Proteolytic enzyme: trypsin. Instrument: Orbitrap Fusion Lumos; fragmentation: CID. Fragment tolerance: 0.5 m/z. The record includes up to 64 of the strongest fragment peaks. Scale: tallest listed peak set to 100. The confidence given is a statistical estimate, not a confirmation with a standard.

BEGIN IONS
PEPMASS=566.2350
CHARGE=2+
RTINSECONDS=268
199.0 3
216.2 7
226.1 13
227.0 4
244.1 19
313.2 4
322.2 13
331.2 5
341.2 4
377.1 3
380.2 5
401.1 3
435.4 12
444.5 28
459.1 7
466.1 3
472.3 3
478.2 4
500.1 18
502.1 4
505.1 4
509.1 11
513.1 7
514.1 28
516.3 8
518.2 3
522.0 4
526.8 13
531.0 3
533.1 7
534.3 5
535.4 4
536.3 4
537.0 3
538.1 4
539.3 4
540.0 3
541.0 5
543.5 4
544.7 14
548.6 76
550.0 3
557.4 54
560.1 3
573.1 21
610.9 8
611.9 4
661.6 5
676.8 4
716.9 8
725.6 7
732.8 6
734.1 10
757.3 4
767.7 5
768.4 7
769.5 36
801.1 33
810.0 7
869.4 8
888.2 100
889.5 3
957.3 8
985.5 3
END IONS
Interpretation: NESC(+125.05)GGHFR
ID confidence: 99%
Modifications: N-ethylmaleimide on C4; Elemental formula: C46H66N16O16S; Calculated monoisotopic mass: 1130.4563 Da; Bonds covered: 7 of 8; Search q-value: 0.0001; Order taken from the database: none
Peak assignments: 226.1 -> b2-18, 244.1 -> b2, 322.2 -> y2, 444.5 -> y7^2, 459.1 -> y3, 500.1 -> y8-18^2, 509.1 -> y8^2, 541.0 -> b4-18, 557.4 -> p-18^2, 573.1 -> y5, 801.1 -> y6, 810.0 -> b7, 888.2 -> y7, 957.3 -> b8